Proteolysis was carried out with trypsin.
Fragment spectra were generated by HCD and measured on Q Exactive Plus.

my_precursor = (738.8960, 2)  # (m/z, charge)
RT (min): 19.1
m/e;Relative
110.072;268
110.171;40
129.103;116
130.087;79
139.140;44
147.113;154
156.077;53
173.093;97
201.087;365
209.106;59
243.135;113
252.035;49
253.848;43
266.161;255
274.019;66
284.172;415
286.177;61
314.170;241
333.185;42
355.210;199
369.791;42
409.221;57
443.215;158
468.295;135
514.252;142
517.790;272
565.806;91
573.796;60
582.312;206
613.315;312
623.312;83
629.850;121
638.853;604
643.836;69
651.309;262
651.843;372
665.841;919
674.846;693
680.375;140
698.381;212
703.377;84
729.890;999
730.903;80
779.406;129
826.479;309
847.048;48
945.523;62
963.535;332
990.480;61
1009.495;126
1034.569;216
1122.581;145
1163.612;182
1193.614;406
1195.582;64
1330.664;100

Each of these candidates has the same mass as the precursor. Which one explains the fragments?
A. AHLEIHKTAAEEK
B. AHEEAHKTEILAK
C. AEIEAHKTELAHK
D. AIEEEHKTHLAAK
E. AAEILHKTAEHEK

C. Matching the b and y ions to the spectrum gives 5 for A, 5 for B, 24 for C, 10 for D and 4 for E.

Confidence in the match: 99%
Fragment assignments:
m/z 110.072: imm. H
m/z 129.103: y1-H2O
m/z 130.087: y1-NH3
m/z 147.113: y1
m/z 173.093: a2
m/z 201.087: b2
m/z 243.135: internal-EI
m/z 266.161: y2-H2O
m/z 284.172: y2
m/z 286.177: a3
m/z 314.170: b3
m/z 355.210: y3
m/z 443.215: b4
m/z 468.295: y4
m/z 514.252: b5
m/z 517.790: y9++
m/z 573.796: y10-NH3++
m/z 582.312: y10++
m/z 623.312: a6
m/z 629.850: y11-H2O++
m/z 638.853: y11++
m/z 651.309: b6
m/z 665.841: b12++
m/z 680.375: y6-H2O
m/z 698.381: y6
m/z 703.377: y12++
m/z 729.890: parent-H2O++
m/z 779.406: b7
m/z 826.479: y7
m/z 945.523: y8-H2O
m/z 963.535: y8
m/z 1009.495: b9
m/z 1034.569: y9
m/z 1122.581: b10
m/z 1163.612: y10
m/z 1193.614: b11
m/z 1330.664: b12